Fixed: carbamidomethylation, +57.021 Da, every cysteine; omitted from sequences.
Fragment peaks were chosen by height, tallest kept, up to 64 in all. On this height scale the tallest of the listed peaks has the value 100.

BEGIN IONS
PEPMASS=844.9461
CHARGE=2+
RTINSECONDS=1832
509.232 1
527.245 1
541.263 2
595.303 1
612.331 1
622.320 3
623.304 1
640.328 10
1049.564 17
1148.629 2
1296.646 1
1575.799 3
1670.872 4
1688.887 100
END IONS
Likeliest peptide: LPDNTVPGSSTNIFVK [high, 90%]
Modified residues: none; Formula: C75H121N19O25; Calculated mass: 1687.8781 Da; Backbone bonds with an ion: 4 of 15; Observed mass: 1687.878 Da
Labelled peaks:
527.245 → internal PDNTV
541.263 → b5
612.331 → a6
622.320 → b6-18
623.304 → b6-17
640.328 → b6
1049.564 → y10
1148.629 → y11
1296.646 → b13
1575.799 → y15
1688.887 → precursor

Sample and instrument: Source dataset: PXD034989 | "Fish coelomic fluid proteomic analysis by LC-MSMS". Conditions of this sample: organism: Oncorhynchus mykiss. The sample was digested using trypsin. Instrument | timsTOF Pro.